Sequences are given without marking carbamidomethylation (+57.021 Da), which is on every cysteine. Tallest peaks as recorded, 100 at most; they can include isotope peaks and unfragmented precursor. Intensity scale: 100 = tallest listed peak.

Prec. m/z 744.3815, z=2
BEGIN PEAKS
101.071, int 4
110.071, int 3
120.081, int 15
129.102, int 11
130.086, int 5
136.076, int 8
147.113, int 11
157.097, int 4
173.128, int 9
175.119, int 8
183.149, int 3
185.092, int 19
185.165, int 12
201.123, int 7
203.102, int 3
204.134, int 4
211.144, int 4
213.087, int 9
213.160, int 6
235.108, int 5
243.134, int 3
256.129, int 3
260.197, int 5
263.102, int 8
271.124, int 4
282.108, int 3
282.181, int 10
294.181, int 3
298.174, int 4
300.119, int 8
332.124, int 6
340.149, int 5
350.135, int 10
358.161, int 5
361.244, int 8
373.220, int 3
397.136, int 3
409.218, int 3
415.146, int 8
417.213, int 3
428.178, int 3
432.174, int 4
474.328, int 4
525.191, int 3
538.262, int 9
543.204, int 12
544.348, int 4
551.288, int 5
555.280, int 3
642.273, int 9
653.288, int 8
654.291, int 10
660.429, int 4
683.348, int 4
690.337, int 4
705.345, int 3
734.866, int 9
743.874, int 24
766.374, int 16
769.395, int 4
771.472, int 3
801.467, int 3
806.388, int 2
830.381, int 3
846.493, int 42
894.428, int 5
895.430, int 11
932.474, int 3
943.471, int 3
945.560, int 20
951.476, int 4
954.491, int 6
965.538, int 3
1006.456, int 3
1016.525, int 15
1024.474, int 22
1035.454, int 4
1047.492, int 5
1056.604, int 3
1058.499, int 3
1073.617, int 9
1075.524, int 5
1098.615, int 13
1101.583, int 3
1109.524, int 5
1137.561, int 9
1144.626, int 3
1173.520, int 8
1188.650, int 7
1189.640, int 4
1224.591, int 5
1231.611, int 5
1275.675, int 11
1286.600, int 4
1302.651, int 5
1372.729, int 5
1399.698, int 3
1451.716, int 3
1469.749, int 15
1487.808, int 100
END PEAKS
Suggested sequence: DPSDQVGESVLTLK (confidence 99%)
Share of listed intensity explained: 29% | Cleavages seen: 11 of 13 | Measured neutral mass: 1486.748 Da | Residues the ladder does not order: G7-E8, S9-V10
Fragment annotation: [(147.113, "y1+"), (260.197, "y2+"), (361.244, "y3+"), (474.328, "y4+"), (660.429, "y6+"), (846.493, "y8+"), (945.560, "y9+"), (1073.617, "y10+"), (1188.650, "y11+"), (1275.675, "y12+"), (1372.729, "y13+"), (213.087, "b2+"), (300.119, "b3+"), (415.146, "b4+"), (543.204, "b5+"), (642.273, "b6+"), (129.102, "y1-H2O+"), (130.086, "y1-NH3+"), (282.108, "b3-H2O+"), (397.136, "b4-H2O+"), (525.191, "b5-H2O+"), (185.092, "a2+"), (428.178, "int(PSDQ)"), (101.071, "imm Q")]

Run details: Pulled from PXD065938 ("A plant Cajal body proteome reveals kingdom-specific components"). Source species: Nicotiana benthamiana. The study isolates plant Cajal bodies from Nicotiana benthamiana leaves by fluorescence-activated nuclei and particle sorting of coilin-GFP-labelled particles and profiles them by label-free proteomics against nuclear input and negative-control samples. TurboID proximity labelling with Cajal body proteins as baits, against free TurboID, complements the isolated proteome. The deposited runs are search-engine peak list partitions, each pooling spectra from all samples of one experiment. The digest was prepared with trypsin. These are deconvoluted peaks, so an ion of higher charge, the precursor included, can appear at its 1+ m/z.